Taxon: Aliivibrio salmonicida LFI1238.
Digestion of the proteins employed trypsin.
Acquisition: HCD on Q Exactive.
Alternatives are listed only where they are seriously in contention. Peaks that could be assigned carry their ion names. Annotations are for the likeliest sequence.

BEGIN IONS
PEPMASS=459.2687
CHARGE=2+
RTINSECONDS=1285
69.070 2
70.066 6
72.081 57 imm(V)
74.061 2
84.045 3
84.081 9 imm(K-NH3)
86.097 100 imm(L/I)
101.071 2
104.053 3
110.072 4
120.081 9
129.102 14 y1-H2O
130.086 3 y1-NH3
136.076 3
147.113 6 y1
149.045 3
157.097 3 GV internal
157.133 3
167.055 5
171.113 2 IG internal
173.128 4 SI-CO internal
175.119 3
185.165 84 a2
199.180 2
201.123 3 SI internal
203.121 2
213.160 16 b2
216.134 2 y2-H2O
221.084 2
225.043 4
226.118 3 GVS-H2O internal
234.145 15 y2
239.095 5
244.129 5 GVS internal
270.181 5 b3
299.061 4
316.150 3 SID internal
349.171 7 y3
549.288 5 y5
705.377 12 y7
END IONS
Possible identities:
* VIGVSIDSK, 0.99
Precursor error: -0.1 ppm
Intensity explained: 84%
Cleavages seen: 6 of 8
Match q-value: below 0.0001
From protein: Glycine dehydrogenase (decarboxylating) (gcvP, B6ES35)
Location: 299-307
Protein's organism: Aliivibrio salmonicida
Residues whose order the peaks leave open: V1-I2, S5-I6